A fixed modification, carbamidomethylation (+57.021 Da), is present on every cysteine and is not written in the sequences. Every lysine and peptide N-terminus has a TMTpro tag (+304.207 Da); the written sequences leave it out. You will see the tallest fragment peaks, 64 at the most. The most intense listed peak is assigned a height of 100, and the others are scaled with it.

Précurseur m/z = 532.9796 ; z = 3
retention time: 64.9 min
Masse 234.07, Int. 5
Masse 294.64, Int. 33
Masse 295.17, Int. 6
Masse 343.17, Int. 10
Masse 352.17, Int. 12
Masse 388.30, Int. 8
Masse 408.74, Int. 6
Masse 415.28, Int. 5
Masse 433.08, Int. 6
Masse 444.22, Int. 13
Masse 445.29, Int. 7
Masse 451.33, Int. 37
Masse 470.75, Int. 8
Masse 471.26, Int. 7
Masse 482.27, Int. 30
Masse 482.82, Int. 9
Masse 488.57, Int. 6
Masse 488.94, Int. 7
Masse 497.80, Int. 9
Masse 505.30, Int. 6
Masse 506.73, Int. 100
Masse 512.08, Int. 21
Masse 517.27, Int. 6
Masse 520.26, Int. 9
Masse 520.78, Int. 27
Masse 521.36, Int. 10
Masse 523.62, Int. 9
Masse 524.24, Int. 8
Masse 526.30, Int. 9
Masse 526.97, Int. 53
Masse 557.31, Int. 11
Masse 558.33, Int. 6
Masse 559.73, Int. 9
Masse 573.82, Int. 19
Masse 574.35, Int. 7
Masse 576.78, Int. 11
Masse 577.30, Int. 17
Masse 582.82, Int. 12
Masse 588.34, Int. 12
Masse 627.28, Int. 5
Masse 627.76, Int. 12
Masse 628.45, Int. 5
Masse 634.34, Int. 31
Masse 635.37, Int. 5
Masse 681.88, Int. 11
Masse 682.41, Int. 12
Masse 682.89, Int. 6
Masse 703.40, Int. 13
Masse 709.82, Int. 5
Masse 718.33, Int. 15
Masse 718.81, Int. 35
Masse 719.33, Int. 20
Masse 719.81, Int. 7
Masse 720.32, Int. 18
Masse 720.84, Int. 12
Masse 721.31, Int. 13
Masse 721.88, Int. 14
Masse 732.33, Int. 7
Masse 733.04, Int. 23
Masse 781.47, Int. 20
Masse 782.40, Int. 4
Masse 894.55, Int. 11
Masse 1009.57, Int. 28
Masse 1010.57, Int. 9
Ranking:
#1 TVEFLDHK (near certain)
PTMs: only the fixed ones; Precursor error: +0.1 ppm; Matched intensity: 35%; Bonds covered: 5 of 7; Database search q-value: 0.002; Protein: LmbE family protein (KY5_0793c, A0A291Q247); Protein positions: 90-97; Observed mass: 1595.917 Da; Specificity: one end was not made by the enzyme; Order not fixed by the main ion series: T1-E3
Peaks accounted for: 526.97 -> p-H2O+++; 451.33 -> y1+; 294.64 -> y2++; 634.34 -> b3+; 482.27 -> y5++; 1009.57 -> b6+; 781.47 -> b4+; 573.82 -> b7++; 703.40 -> y3+; 588.34 -> y2+; 352.17 -> y3++; 894.55 -> b5+; 1010.57 -> b6+ iso1; 408.74 -> y4++; 635.37 -> b3+ iso1; 782.40 -> b4+ iso1

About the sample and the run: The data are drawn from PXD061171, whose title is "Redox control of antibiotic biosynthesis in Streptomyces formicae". Organism(s): Streptomyces formicae. Sample conditions: material: whole-cell biomass; medium: SFM agar; time: 5 days growth. The protease used was trypsin. Fragmentation: CID; instrument: Orbitrap Eclipse. Fragments were measured at unit resolution, so match them within 0.5 m/z.